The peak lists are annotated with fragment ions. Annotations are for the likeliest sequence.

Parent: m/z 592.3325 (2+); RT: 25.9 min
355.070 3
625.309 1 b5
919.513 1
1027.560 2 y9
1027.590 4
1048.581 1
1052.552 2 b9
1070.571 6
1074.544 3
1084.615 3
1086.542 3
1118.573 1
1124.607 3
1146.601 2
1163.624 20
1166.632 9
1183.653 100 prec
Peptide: RPQNEARSLL
Confidence: probable
Elemental formula: C49H86N18O16
Calculated monoisotopic mass: 1182.6469 Da
Matched intensity: 63%
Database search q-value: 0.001
Species: Homo sapiens
Measured neutral mass: 1182.650 Da

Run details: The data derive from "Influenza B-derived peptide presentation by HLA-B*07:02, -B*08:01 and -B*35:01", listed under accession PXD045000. The biological source of the sample is Homo sapiens. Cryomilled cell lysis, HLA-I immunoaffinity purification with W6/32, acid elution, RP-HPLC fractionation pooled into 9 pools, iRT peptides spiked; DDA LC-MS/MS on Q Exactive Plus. Experimental condition: strain: C1R.B*07:02; material: B-lymphoblastoid cells; genotype: transfected with HLA-B*07:02; treatment: uninfected; extract: HLA class I peptides immunopurified with W6/32 antibody; fraction: pool 4. The peptides under study were measured in the absence of a protease digestion step.